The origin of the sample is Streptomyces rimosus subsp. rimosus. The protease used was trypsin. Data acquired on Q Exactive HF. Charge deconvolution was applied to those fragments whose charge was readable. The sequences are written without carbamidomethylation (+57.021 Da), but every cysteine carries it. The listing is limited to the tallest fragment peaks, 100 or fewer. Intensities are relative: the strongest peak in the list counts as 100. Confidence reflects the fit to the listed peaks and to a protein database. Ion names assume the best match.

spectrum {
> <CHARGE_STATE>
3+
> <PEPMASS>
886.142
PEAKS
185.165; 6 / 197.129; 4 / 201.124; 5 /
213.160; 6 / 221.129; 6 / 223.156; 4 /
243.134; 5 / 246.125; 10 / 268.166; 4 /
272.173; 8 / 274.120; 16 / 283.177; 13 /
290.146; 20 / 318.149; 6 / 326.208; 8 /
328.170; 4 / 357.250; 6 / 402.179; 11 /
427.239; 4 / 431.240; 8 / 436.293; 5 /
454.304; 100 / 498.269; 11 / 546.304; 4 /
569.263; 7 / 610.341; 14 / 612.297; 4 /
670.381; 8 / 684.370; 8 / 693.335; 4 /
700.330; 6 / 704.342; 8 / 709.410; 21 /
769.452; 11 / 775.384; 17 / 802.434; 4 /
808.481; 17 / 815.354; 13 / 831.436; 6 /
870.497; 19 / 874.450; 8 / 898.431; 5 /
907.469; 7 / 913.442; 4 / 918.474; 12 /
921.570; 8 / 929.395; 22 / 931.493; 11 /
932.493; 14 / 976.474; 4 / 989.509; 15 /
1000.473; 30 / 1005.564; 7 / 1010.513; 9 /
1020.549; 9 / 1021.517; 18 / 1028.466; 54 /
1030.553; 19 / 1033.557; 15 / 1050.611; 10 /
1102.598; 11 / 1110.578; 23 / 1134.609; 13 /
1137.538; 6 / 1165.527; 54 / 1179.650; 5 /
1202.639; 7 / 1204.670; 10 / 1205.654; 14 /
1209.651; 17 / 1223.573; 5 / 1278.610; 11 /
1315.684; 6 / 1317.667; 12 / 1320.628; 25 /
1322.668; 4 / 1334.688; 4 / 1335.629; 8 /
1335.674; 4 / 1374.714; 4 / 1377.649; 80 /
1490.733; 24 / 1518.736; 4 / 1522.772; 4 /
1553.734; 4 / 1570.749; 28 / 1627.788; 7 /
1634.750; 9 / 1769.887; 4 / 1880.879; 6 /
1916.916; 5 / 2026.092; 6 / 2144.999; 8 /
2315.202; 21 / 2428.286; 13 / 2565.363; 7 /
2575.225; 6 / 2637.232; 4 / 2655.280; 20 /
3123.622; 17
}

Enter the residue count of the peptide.
It contains 24 residues.

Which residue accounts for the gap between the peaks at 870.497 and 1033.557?
Gap: 163.060 | Match: tyrosine (Y) | Residue mass: 163.063

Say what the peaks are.
454.304 is y4+ | 1110.578 is b10+ | 870.497 is y8+ | 1209.651 is b11+ | 274.120 is b2+ | 1033.557 is y9+ | 1205.654 is y11+ | 610.341 is int PGKPMV | 1134.609 is y10+ | 283.177 is int PGK | 1317.667 is y12-NH3+ | 769.452 is y7+ | 402.179 is b3+ | 246.125 is a2+ | 670.381 is y6+ | 357.250 is y3+ | 436.293 is y4-H2O+ | 1769.887 is b16-NH3+ | 1334.688 is y12+ | 427.239 is y8-NH3++ | 328.170 is int PMV

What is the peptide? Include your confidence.
* SWQPGKPMVVVLEATYTVTDPPLK: secure, 99%